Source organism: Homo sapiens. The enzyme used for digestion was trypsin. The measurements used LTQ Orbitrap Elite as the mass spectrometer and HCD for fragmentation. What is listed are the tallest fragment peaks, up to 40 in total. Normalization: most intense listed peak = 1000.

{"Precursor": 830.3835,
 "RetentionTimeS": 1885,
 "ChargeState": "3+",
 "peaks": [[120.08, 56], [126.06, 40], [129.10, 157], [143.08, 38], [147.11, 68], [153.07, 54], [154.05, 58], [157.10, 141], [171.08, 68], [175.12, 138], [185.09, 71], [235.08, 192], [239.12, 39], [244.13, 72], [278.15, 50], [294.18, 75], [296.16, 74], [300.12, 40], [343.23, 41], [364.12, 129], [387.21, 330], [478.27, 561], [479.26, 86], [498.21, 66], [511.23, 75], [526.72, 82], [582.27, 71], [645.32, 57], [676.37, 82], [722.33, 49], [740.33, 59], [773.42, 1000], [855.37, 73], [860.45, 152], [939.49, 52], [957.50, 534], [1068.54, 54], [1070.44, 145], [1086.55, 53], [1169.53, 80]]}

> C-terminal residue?
K (lysine).

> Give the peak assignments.
y7 = 773.42 | y4 = 478.27 | y9 = 957.50 | y7++ = 387.21 | int. SM(+15.99) = 235.08 | y1-H2O = 129.10 | y8 = 860.45 | b12 = 1070.44 | int. GV = 157.10 | int. SM(+15.99)E = 364.12 | y9++ = 479.26 | y6 = 676.37 | b12-H2O++ = 526.72 | b13 = 1169.53 | y2 = 294.18 | b5 = 511.23 | int. PPT = 296.16 | b9 = 855.37 | int. GVS = 244.13 | int. PS = 185.09 | b6 = 582.27 | y1 = 147.11 | b11-H2O++ = 498.21 | b8 = 740.33 | F immonium = 120.08 | y10-H2O = 1068.54 | y10 = 1086.55 | y9-H2O = 939.49 | int. PPT-H2O = 278.15 | b8-H2O = 722.33 | int. TH = 239.12

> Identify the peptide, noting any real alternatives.
GQTHSAGTN(+0.98)GTGVSM(+15.99)EPSPPTPSFK
Confidence: firm, 98%
Alternative assignments: n/a

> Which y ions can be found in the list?
y1, y2, y4, y6, y7, y8, y9 and y10.